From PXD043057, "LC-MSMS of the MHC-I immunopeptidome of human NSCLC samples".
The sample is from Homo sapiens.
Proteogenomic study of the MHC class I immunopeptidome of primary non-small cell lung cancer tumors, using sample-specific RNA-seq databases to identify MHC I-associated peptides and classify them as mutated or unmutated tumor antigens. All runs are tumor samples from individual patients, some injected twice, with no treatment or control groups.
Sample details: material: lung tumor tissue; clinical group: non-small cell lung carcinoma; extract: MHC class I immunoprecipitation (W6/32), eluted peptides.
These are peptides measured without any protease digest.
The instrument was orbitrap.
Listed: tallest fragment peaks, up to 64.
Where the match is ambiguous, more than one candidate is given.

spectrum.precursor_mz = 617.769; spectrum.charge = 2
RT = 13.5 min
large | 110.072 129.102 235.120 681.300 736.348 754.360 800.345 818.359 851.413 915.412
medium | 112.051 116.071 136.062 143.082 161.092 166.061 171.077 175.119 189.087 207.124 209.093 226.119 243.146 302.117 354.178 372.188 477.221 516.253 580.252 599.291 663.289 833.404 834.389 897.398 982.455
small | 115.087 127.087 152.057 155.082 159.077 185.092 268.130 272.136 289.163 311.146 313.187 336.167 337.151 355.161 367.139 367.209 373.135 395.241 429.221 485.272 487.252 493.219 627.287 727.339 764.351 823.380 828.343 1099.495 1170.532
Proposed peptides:
1. STMPHTSGM[Oxidation]NR [near certain]
Modifications: oxidation on M9
Chemical formula: C47H79N17O18S2
Matched intensity: 61%
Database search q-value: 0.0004
Protein's organism: Homo sapiens
Observed mass: 1233.523 Da
Identified fragments:
- imm(H), 110.072
- a2, 161.092
- b2-18, 171.077
- y1, 175.119
- b2, 189.087
- y2-17, 272.136
- y2, 289.163
- b3-18, 302.117
- internal PHT, 336.167
- y4-64, 429.221
- y4, 493.219
- y5-64, 516.253
- y5, 580.252
- y6-18, 663.289
- y6, 681.300
- y7-64, 754.360
- y7-18, 800.345
- y7, 818.359
- y8-64, 851.413
- y8-18, 897.398
- y8, 915.412
- y9-64, 982.455